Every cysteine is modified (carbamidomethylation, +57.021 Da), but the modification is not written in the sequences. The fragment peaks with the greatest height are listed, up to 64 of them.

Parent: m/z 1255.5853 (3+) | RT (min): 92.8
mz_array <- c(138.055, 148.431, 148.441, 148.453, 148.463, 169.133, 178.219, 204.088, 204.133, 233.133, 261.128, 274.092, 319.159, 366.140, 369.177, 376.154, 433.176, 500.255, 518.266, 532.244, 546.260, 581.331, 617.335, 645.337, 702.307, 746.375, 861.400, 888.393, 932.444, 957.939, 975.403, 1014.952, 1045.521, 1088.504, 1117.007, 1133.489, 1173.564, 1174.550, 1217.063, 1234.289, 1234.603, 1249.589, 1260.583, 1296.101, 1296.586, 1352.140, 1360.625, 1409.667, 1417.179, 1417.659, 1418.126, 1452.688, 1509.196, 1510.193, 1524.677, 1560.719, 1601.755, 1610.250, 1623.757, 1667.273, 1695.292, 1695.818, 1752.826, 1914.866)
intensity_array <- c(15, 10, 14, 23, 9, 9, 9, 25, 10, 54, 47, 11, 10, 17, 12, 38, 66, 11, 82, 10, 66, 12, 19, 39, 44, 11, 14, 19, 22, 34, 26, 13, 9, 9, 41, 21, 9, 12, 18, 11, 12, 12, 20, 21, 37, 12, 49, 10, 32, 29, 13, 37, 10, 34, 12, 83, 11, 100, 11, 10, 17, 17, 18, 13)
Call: M[Oxidation]LDGIVTDAIEASSIGFNPGHVDIYSASWGPNDDGK
Estimated probability: 99%
Competing matches: -
Modifications: oxidation on M1
Molecular formula: C164H246N42O58S
Matched intensity: 79%
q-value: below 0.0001
Source protein: Neuroendocrine convertase 1 (Pcsk1, P63239)
Position in protein: 240-275
Observed mass: 3763.734 Da
Order not fixed by the main ion series: M1-L2, P19-H21, D23-Y25, S26-A27, P31-D33, G35-K36
Ion assignments: y2 at 204.13 | y3 at 319.16 | y7 at 702.31 | y8 at 888.39 | y9 at 975.40 | y11 at 1133.49 | y14 at 1524.68 | y15 at 1623.76 | y18 at 1914.87 | y18++ at 957.94 | y19++ at 1014.95 | y20++ at 1088.50 | y21++ at 1117.01 | y22++ at 1173.56 | y23++ at 1217.06 | y24++ at 1260.58 | y25++ at 1296.10 | y26++ at 1360.63 | y27++ at 1417.18 | y28++ at 1452.69 | y29++ at 1510.19 | y31++ at 1610.25 | y33++ at 1695.29 | y34++ at 1752.83 | b2 at 261.13 | b3 at 376.15 | b4 at 433.18 | b5 at 546.26 | b6 at 645.34 | b7 at 746.38 | b8 at 861.40 | b9 at 932.44 | b10 at 1045.52 | b11 at 1174.55 | b30++ at 1560.72 | y31-NH3++ at 1601.76 | b4-CH4SO at 369.18 | b6-CH4SO at 581.33 | a2 at 233.13 | a5 at 518.27 | a6 at 617.34 | precursor-H2O+++ at 1249.59

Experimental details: The sample comes from Mus musculus. Sample conditions: strain: MIN6; material: small extracellular vesicles from beta cells. Proteins were proteolysed with trypsin. Peptides were fragmented with HCD and the spectra were recorded on Orbitrap Fusion Lumos.